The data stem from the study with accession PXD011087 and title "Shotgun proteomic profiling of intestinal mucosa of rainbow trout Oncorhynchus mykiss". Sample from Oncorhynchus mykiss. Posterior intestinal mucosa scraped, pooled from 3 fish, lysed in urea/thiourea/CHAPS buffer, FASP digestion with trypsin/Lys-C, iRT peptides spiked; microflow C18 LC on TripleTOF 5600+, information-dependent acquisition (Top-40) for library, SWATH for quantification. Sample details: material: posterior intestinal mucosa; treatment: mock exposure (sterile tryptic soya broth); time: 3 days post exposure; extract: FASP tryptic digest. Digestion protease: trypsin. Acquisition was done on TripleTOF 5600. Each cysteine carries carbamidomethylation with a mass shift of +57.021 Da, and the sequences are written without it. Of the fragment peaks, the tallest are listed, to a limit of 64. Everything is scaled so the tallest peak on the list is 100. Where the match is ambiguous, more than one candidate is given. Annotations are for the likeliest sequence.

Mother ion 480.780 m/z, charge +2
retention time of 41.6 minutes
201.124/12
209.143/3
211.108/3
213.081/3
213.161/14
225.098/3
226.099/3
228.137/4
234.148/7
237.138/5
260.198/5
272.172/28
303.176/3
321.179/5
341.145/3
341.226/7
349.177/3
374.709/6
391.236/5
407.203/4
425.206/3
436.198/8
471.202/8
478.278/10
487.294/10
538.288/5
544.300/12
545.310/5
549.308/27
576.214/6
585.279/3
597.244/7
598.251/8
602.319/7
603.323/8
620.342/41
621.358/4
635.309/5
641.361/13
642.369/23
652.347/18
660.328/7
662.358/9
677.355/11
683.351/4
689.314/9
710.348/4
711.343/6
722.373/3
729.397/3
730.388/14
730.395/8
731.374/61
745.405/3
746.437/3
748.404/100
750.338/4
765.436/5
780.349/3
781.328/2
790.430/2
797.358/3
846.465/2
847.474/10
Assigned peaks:
- 213.161: b2
- 260.198: y2
- 374.709: y7(2+)
- 391.236: y3
- 478.278: y4
- 549.308: y5
- 603.323: y6-NH3
- 620.342: y6
- 683.351: b7-H2O
- 730.395: y7-H2O
- 731.374: y7-NH3
- 748.404: y7
- 847.474: y8
Possible sequences:
* LVQAASMLK - 99%
Chemical formula: C42H77N11O12S; Explained intensity: 47%; Backbone bonds with an ion: 7 of 8; Order taken from the database: L8-K9